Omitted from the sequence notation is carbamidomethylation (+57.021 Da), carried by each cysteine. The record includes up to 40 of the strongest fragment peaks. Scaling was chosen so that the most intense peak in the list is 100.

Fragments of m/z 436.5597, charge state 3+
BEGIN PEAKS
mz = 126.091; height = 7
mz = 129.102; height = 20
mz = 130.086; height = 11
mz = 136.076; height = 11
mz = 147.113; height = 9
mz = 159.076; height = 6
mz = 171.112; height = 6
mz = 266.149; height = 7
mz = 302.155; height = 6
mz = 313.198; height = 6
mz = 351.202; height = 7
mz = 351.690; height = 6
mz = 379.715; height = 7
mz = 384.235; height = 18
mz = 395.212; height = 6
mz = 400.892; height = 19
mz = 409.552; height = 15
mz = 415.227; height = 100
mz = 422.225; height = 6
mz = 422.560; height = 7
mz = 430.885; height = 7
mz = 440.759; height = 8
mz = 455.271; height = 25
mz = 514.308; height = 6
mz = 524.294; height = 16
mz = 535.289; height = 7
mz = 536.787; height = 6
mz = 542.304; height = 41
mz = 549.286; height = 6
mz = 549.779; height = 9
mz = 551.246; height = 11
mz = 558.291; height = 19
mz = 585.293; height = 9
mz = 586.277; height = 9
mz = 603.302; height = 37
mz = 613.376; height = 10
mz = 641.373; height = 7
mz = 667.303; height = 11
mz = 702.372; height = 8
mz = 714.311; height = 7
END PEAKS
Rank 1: [Carbamyl]-RLAASVM[Oxidation]RCGK
Probability correct: 0.85
PTMs: carbamylation on the N-terminus and oxidation on M7; Chemical formula: C51H94N20O16S2; Monoisotopic mass: 1306.6598 Da; Mass error: -1.9 ppm; Backbone bonds with an ion: 6 of 10; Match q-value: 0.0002; Protein match: Ribosomal protein L19 (LOC113496638, A0A7E5VTX2); Residues: 9-19; Protein's organism: Trichoplusia ni; Neutral mass: 1306.657 Da; Order taken from the database: R1-L2, M7-G10
Explained peaks: 415.227: precursor-CH4SO^3 | 542.304: b5 | 603.302: y5-CH4SO | 455.271: b4 | 129.102: y1-H2O | 384.235: b3 | 524.294: b5-H2O | 667.303: y5 | 130.086: y1-NH3 | 613.376: a6 | 147.113: y1 | 702.372: y6-CH4SO | 430.885: precursor-NH3^3 | 641.373: b6 | 313.198: b2 | 514.308: a5

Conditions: The biological source of the sample is Trichoplusia ni. Sample conditions: strain: High Five cells; material: purified recombinant human UBR4/KCMF1/CALM1 complex with copurified insect proteins; extract: HisTrap affinity and size-exclusion purification. The protein sample was treated with trypsin for digestion. Note that the data were acquired on Orbitrap Exploris 480 with HCD fragmentation.